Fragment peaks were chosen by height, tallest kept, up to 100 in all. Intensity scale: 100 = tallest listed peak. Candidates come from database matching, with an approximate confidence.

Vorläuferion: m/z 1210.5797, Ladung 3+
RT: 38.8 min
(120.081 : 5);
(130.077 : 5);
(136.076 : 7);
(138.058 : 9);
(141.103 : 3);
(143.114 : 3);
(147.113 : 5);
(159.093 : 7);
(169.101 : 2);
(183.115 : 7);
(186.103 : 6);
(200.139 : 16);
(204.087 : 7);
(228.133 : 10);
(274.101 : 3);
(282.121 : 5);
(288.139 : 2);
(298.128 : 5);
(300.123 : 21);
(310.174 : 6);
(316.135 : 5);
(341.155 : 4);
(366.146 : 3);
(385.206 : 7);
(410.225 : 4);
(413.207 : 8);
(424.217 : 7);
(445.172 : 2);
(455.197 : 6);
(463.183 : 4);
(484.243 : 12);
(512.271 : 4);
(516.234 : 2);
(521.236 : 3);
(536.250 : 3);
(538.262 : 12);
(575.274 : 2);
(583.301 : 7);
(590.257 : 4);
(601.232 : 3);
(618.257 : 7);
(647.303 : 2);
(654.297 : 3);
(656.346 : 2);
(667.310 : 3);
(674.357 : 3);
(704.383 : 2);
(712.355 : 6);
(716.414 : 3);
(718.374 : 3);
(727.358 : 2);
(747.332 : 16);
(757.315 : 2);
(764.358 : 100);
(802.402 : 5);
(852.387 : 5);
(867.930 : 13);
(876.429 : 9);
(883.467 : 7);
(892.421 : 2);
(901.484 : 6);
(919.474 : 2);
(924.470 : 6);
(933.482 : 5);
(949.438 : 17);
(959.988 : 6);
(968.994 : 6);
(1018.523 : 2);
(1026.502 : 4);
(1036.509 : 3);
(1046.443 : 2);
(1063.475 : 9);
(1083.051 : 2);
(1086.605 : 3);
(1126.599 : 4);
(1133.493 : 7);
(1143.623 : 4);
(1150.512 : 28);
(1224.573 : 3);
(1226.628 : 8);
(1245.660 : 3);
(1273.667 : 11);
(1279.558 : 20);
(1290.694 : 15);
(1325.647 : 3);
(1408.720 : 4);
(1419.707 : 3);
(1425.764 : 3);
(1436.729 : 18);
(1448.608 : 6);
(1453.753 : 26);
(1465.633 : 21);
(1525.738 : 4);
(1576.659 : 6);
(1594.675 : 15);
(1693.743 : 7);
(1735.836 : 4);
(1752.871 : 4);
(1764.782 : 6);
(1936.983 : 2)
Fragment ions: 147.113 [y1], 310.174 [y2], 424.217 [y3], 538.262 [y4], 667.310 [y5], 764.358 [y6], 892.421 [y7], 949.438 [y8], 1063.475 [y9], 1150.512 [y10], 1279.558 [y11], 1465.633 [y12], 1594.675 [y13], 1693.743 [y14], 1764.782 [y15], 1086.605 [b10], 1143.623 [b11], 1290.694 [b12], 1453.753 [b13], 1752.871 [b16], 933.482 [b17++], 1936.983 [b18], 968.994 [b18++], 1018.523 [b19++], 1083.051 [b20++], 521.236 [y4-NH3], 747.332 [y6-NH3], 1046.443 [y9-NH3], 1133.493 [y10-NH3], 1448.608 [y12-NH3], 1576.659 [y13-H2O], 1126.599 [b11-NH3], 1273.667 [b12-NH3], 1436.729 [b13-NH3], 718.374 [b13-H2O++], 1735.836 [b16-NH3], 867.930 [b16-H2O++], 924.470 [b17-H2O++], 959.988 [b18-H2O++], 1425.764 [a13], 200.139 [int(QV-CO)], 228.133 [int(QV)], 445.172 [int(EWE)], 463.183 [int(YPSD)], 484.243 [int(PSDIA)], 120.081 [immonium F], 136.076 [immonium Y], 159.093 [immonium W]
First choice: NQVSLTCLVKGFYPSDIAVEWESNGQPENNYK - 99%
Elemental formula: C161H241N41O53S; Monoisotopic mass: 3628.7144 Da; Error: +0.8 ppm; Explained intensity: 67%; Neutral mass: 3628.717 Da

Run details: The sample under study is from Homo sapiens. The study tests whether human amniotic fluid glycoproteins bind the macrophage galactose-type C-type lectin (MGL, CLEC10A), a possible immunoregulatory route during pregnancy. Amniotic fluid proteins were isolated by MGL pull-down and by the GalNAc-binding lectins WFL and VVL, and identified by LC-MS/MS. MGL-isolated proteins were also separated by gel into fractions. Lectin (MGL, WFL, VVL) pull-down from amniotic fluid; TCEP reduction, MMTS alkylation, trypsin digestion; Evosep One with PepSep C18 column (44 or 88 min gradient); Orbitrap Exploris 480, positive mode, DDA top 40, HCD. Sample details: material: amniotic fluid. The digestion used trypsin. The spectra were recorded on Orbitrap Exploris 480.